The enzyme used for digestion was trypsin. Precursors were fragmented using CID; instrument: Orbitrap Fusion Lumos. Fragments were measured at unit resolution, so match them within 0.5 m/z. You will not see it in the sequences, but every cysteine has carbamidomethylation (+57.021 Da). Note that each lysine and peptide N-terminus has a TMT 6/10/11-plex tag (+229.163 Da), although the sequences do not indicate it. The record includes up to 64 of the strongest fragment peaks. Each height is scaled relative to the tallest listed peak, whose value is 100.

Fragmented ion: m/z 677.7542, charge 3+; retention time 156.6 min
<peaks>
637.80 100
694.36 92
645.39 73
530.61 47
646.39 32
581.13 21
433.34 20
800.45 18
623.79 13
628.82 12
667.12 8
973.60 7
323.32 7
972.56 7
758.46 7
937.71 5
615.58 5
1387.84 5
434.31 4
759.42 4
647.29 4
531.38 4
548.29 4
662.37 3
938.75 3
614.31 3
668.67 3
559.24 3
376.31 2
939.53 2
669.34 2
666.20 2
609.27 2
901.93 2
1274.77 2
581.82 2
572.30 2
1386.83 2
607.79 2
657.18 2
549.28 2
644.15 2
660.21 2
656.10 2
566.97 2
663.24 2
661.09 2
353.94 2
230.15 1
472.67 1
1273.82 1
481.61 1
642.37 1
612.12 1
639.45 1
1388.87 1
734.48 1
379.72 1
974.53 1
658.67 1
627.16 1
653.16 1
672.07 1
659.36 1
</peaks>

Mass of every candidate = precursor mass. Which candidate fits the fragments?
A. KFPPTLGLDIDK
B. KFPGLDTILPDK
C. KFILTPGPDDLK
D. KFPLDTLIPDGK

It is D, KFPLDTLIPDGK. The b and y ions that match come to 4 for A, 6 for B, 4 for C and 17 for D.

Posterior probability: 99%
Ion assignments: 323.32 (y4++) | 376.31 (y1) | 433.34 (y2) | 434.31 (y2 M+1) | 530.61 (b5++) | 548.29 (y3) | 549.28 (y3 M+1) | 581.13 (b6++) | 628.82 (b7-H2O++ or b7-NH3++) | 637.80 (b7++) | 645.39 (y4) | 646.39 (y4 M+1) | 694.36 (b8++) | 758.46 (y5) | 759.42 (y5 M+1) | 800.45 (b10++) | 972.56 (y7) | 1273.82 (b7) | 1386.83 (b8)